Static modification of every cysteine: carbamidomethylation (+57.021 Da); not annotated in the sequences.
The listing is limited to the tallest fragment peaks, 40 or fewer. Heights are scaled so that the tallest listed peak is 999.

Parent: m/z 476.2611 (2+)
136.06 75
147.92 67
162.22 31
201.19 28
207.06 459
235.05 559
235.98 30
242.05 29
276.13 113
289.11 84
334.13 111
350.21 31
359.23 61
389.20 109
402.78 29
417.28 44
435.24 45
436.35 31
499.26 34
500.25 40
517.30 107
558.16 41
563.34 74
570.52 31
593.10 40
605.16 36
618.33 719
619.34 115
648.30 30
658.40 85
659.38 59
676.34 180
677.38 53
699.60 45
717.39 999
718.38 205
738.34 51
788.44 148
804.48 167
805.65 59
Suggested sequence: YAVTQLKE
ID confidence: confident
Modifications: none | Chemical formula: C43H70N10O14 | Precursor mass error: +0.4 ppm | Cleavages seen: 7 of 7 | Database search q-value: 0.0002 | From protein: Heat shock protein 90 homolog (swo1, P41887) | Species: Schizosaccharomyces pombe | Measured neutral mass: 950.508 Da | Order taken from the database: none
Fragment matches: 147.92 -> y1; 207.06 -> a2; 235.05 -> b2; 276.13 -> y2; 334.13 -> b3; 359.23 -> y6 2+; 389.20 -> y3; 417.28 -> b4-H2O; 435.24 -> b4; 499.26 -> y4-H2O; 500.25 -> y4-NH3; 517.30 -> y4; 563.34 -> b5; 618.33 -> y5; 619.34 -> y5 iso1; 658.40 -> b6-H2O; 676.34 -> b6; 677.38 -> b6 iso1; 717.39 -> y6; 718.38 -> y6 iso1; 788.44 -> y7; 804.48 -> b7; 805.65 -> b7 iso1

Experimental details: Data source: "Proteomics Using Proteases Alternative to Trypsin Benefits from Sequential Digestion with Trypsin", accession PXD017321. Taxon: Schizosaccharomyces pombe OY26. Sample conditions: strain: oy26; material: whole cell lysate; extract: in-gel digest with GluC. The digest was prepared with Glu-C. Setup: LTQ Orbitrap Elite, CID. Fragments were measured at unit resolution, so match them within 0.5 m/z.